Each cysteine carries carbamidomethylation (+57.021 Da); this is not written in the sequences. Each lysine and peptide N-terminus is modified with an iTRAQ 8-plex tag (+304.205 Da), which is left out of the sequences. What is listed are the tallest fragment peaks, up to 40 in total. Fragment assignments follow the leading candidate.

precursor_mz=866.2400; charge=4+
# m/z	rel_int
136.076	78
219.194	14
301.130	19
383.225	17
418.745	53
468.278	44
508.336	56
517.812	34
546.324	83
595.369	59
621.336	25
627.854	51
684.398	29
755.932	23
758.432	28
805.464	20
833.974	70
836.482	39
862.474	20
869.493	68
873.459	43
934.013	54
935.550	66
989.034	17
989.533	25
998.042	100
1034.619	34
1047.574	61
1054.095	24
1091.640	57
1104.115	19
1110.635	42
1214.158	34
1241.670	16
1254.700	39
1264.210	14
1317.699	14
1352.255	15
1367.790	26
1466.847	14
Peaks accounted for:
| m/z | ion |
|---|---|
| 998.04 | y16++ |
| 136.08 | Imm-Y |
| 833.97 | y13++ |
| 869.49 | y14++ |
| 935.55 | b6 |
| 1047.57 | y17++ |
| 595.37 | y3 |
| 1091.64 | b8 |
| 508.34 | y2 |
| 934.01 | y15++ |
| 873.46 | y5 |
| 1110.64 | b18++ |
| 1254.70 | b9 |
| 836.48 | b5 |
| 1034.62 | b7 |
| 1214.16 | y20++ |
| 758.43 | y4 |
| 1367.79 | b10 |
| 621.34 | y9++ |
| 989.53 | y16-NH3++ |
| 1054.10 | b17++ |
| 755.93 | y11++ |
| 805.46 | y12++ |
| 1104.12 | y18++ |
| 989.03 | y16-H2O++ |
| 1241.67 | y9 |
| 1352.26 | b23++ |
| 1466.85 | b11 |
Top hit: ISM(+15.99)LAVVGYLVQEAGVRLPGTIDYSGK as its M+1 isotope (confidence 90%)
Calculated monoisotopic mass: 3459.9261 Da | Intensity explained: 75% | Measured neutral mass: 3460.931 Da (M+1 peak) | Order not shown by the fragments: I1-A5, P19-I22, G26-K27

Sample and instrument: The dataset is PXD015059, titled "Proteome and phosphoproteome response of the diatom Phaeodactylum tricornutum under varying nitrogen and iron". In terms of species, the sample is from Phaeodactylum tricornutum. Recorded for this sample: material: cells. Digestion was done with trypsin. Spectra were acquired on LTQ Orbitrap Velos.